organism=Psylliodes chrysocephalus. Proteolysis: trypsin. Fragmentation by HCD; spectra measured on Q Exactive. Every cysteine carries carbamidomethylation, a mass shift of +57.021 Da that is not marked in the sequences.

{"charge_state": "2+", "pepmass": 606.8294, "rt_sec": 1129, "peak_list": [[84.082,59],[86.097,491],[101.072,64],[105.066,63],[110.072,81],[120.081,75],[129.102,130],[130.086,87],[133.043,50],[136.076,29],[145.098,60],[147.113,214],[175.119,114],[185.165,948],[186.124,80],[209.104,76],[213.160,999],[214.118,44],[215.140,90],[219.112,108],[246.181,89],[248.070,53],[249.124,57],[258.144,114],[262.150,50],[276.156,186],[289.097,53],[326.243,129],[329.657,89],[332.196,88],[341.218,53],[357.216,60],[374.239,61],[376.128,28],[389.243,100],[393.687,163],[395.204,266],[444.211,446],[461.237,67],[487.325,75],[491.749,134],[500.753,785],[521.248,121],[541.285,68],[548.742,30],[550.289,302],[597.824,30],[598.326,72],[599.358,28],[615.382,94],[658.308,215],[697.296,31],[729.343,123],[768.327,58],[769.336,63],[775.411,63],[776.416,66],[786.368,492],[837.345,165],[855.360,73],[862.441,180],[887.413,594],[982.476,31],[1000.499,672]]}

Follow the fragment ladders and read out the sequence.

The 2+ precursor ion, m/z 606.8294, has neutral mass 1211.644 Da.

y series, C-terminal end first, starting from the mass of water plus a proton (19.018):
y1 175.119: +156.101 = R
y2 262.150: +87.031 = S
y4 521.248: +259.098 = possibly C(+57.02) + V, or M + Q
y5 658.308: +137.060 = H
y6 729.343: +71.035 = A
y7 786.368: +57.025 = G
y8 887.413: +101.045 = T
y9 1000.499: +113.086 = L/I
The last y ion falls 212.15 short of MH+, which corresponds to possibly L/I + V

b series, reading in from the N-terminus, initial value a proton (1.007):
b2 213.160: +212.153 = possibly L/I + V
b3 326.243: +113.083 = L/I

From these steps alone: (212.153 Da)LTGAH(259.098 Da)SR. Read L as L or I.

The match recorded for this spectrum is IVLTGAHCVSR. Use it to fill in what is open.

- IV: calculated 212.152, observed 212.153
- C[Carbamidomethyl]V: calculated 259.099, observed 259.098
The peptide's calculated mass is 1211.644 Da.

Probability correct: 99%
Matched peaks: 86.097 [Imm-L/I]; 110.072 [Imm-H]; 133.043 [Imm-C(cam)]; 175.119 [y1]; 185.165 [a2]; 209.104 [int(AH)]; 213.160 [b2]; 215.140 [int(LT)]; 262.150 [y2]; 326.243 [b3]; 329.657 [y5++]; 393.687 [y7++]; 444.211 [y8++]; 491.749 [y9-H2O++]; 500.753 [y9++]; 521.248 [y4]; 541.285 [y10-H2O++]; 550.289 [y10++]; 597.824 [prec-H2O++]; 658.308 [y5]; 729.343 [y6]; 769.336 [y7-NH3]; 786.368 [y7]; 887.413 [y8]; 1000.499 [y9]